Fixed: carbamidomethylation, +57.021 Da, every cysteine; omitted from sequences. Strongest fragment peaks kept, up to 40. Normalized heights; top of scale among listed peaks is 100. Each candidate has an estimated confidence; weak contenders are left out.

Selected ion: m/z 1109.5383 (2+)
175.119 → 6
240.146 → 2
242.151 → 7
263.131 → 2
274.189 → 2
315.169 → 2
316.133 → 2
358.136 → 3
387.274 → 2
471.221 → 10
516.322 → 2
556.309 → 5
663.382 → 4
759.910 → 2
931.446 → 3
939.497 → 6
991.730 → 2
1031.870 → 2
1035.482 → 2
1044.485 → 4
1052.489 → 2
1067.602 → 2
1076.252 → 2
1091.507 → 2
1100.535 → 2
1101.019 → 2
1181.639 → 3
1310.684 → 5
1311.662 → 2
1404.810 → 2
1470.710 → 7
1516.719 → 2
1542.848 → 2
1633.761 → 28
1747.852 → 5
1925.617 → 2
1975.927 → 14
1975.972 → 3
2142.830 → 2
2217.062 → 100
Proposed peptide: IQNDIYCENKFEFELVR selected as M+1
Conf.: 99%
Modifications: only the fixed ones | Elemental formula: C99H149N25O31S | Calculated mass: 2216.0572 Da | Matched intensity: 81% | Cleavages seen: 15 of 16 | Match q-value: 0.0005
Fragment ions:
175.119 → 6 y1
240.146 → 2 unknown
242.151 → 7 b2
263.131 → 2 unknown
274.189 → 2 y2
315.169 → 2 unknown
316.133 → 2 unknown
358.136 → 3 int. QND
387.274 → 2 y3
471.221 → 10 b4
516.322 → 2 y4
556.309 → 5 unknown
663.382 → 4 y5
759.910 → 2 unknown
931.446 → 3 y14^2+
939.497 → 6 y7
991.730 → 2 unknown
1031.870 → 2 unknown
1035.482 → 2 unknown
1044.485 → 4 unknown
1052.489 → 2 y16^2+
1067.602 → 2 y8
1076.252 → 2 unknown
1091.507 → 2 unknown
1100.535 → 2 precursor-NH3^2+
1101.019 → 2 unknown
1181.639 → 3 y9
1310.684 → 5 y10
1311.662 → 2 unknown
1404.810 → 2 unknown
1470.710 → 7 y11
1516.719 → 2 unknown
1542.848 → 2 unknown
1633.761 → 28 y12
1747.852 → 5 unknown
1925.617 → 2 unknown
1975.927 → 14 y15
1975.972 → 3 unknown
2142.830 → 2 unknown
2217.062 → 100 precursor

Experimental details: The sample is from Flavobacterium johnsoniae. Sample conditions: strain: CJ1827 (streptomycin-resistant derivative of ATCC 17061); material: cell lysate; medium: Casitone Yeast Extract (CYE); extract: anti-GFP co-immunoprecipitation after DSSO cross-linking. Digestion enzyme: trypsin. What were the spectra measured on? Q Exactive Plus. Fragment m/z values are singly charged equivalents where a charge could be assigned, and as recorded otherwise.